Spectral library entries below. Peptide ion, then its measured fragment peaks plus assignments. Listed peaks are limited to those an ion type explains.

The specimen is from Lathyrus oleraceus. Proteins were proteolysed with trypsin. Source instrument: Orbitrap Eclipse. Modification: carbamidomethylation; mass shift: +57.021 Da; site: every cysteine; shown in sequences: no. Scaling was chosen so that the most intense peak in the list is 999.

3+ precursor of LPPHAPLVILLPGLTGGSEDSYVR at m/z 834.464
136.0751/41 = imm. Y
155.0811/98 = PG internal
175.1186/68 = y1
183.1494/36 = a2
199.1803/34 = IL-CO internal
211.1438/30 = b2
215.1391/22 = LT internal
227.1749/38 = IL internal
268.1655/120 = LPG internal
369.2137/56 = PGLT internal
403.2088/61 = PPHA internal
413.2526/125 = b8^2
469.7954/248 = b9^2
516.2926/136 = b5
524.2828/157 = y4
526.3377/91 = b10^2
613.3445/30 = b6
639.3107/74 = y5
660.3179/96 = y13-H2O^2
669.3215/507 = y13^2
725.8611/27 = y14^2
768.3492/36 = y6
797.5018/22 = a8
825.4995/506 = b8
855.3890/59 = y7
912.4089/162 = y8
938.5827/564 = b9
969.4282/441 = y9
1051.6670/451 = b10
1070.4755/417 = y10
1164.7505/359 = b11
1183.5626/68 = y11
1240.5801/163 = y12
1319.6194/58 = y13-H2O
1320.6118/58 = y13-NH3
1337.6349/999 = y13
1450.7148/44 = y14
Conf.: 99%

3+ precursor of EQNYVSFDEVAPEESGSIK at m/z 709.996
120.0802/105 = imm. F
129.1013/56 = y1-H2O
136.0750/57 = imm. Y
147.1121/52 = y1
199.1071/50 = PE-CO internal
227.1021/65 = PE internal
240.0978/51 = b2-H2O
245.0765/129 = DE internal
258.1080/53 = b2
263.1027/42 = FD internal
350.1352/88 = SFD internal
354.1411/140 = b3-H2O
356.1453/75 = PEE internal
372.1514/44 = b3
404.2512/41 = y4
423.7144/405 = y8^2
459.2312/43 = y9^2
479.1779/57 = SFDE internal
491.2828/91 = y5
517.2059/156 = b4-H2O
535.2151/82 = b4
587.2318/50 = PEESGS internal
616.2741/83 = b5-H2O
617.2632/54 = b5-NH3
620.3257/149 = y6
634.2863/126 = b5
703.3091/52 = b6-H2O
721.3214/50 = b6
749.3670/156 = y7
828.4106/46 = y8-H2O
846.4223/999 = y8
917.4592/389 = y9
983.4188/47 = b8
1016.5301/80 = y10
1017.5383/101 = y10 M+1
1095.4331/47 = b9-NH3
1112.4595/100 = b9
Conf.: 99%

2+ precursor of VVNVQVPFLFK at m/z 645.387
101.0709/22 = imm. Q
120.0808/55 = imm. F
129.1021/58 = y1-H2O
130.0862/30 = y1-NH3
147.1130/56 = y1
171.1494/585 = a2
186.1240/290 = VN-CO internal
199.1443/227 = b2
200.1395/29 = VQ-CO internal
214.1189/152 = VN internal
217.1339/43 = PF-CO internal
228.1348/66 = VQ internal
245.1290/83 = PF internal
294.1821/127 = y2
313.1881/452 = b3
327.2038/27 = VQV internal
342.1782/128 = NVQ internal
344.1975/20 = VPF internal
358.2137/149 = PFL internal
384.2618/66 = a4
407.2668/96 = y3
412.2568/73 = b4
441.2477/94 = VNVQ internal
457.2824/30 = VPFL internal
505.2826/77 = PFLF internal
523.2902/60 = b5-NH3
540.3161/49 = b5
554.3355/37 = y4
622.3577/28 = b6-NH3
639.3806/19 = b6
651.3881/999 = y5
750.4564/314 = y6
861.4885/245 = y7-NH3
878.5149/380 = y7
977.5832/207 = y8
1074.5986/55 = y9-NH3
1091.6262/373 = y9
1190.6919/24 = y10
Conf.: 99%

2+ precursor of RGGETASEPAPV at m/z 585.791
141.1020/13 = PA-CO internal
169.0971/13 = PA internal
215.1389/999 = y2
286.1766/15 = y3
383.2295/36 = y4
385.6758/27 = b8-H2O^2
400.1945/12 = b4
434.2020/15 = b9-H2O^2
443.2075/20 = b9^2
527.2532/11 = b11^2
572.2795/32 = b6
641.3029/19 = b7-H2O
659.3113/32 = b7
760.3592/68 = a8
770.3421/13 = b8-H2O
788.3535/299 = b8
885.4067/31 = b9
928.4474/428 = a10
938.4298/23 = b10-H2O
939.4180/10 = b10-NH3
956.4424/685 = b10
Conf.: 99%

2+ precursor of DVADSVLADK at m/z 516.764
84.0806/17 = imm. K-NH3
86.0962/27 = imm. L/I
129.1018/32 = y1-H2O
130.0859/19 = y1-NH3
147.1128/30 = y1
187.1076/999 = a2
215.1026/155 = b2
256.0930/13 = ADS-H2O internal
262.1405/60 = y2
274.1032/24 = ADS internal
284.1244/30 = DSV-H2O internal
286.1402/26 = b3
300.1549/15 = LAD internal
300.1924/11 = SVL internal
302.1349/13 = DSV internal
333.1768/99 = y3
373.1714/35 = VADS internal
415.2185/12 = DSVL internal
446.2609/119 = y4
545.3292/32 = y5
632.3605/132 = y6
747.3863/153 = y7
800.4164/24 = y8-H2O
818.4229/553 = y8
Conf.: 99%

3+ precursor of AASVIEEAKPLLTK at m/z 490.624
115.0856/894 = a2
129.1011/444 = y1-H2O
130.0850/155 = y1-NH3
143.0804/471 = b2
147.1115/257 = y1
159.1115/981 = SV-CO internal
183.1489/72 = PL-CO internal
185.1633/217 = VI-CO internal
187.1060/327 = SV internal
200.1384/94 = AK internal
211.1427/112 = PL internal
212.1013/153 = b3-H2O
213.1585/110 = VI internal
215.1375/263 = LT internal
230.1118/121 = b3
243.1321/344 = IE internal
248.1590/368 = y2
300.1897/155 = SVI internal
311.1691/119 = b4-H2O
324.2269/173 = PLL internal
361.2414/148 = y3
372.1728/142 = IEE internal
441.2738/216 = y8-H2O^2
443.2120/88 = IEEA internal
452.3208/93 = KPLL internal
505.7941/289 = y9-H2O^2
514.7991/497 = y9^2
553.3613/132 = y5-H2O
620.8740/357 = y11^2
664.3898/640 = y12^2
690.9083/92 = y13-H2O^2
699.4706/299 = y6
699.9054/146 = y13^2
770.5056/512 = y7
881.5362/174 = y8-H2O
899.5452/750 = y8
1010.5762/215 = y9-H2O
1028.5856/999 = y9
1141.6661/424 = y10
Conf.: 99%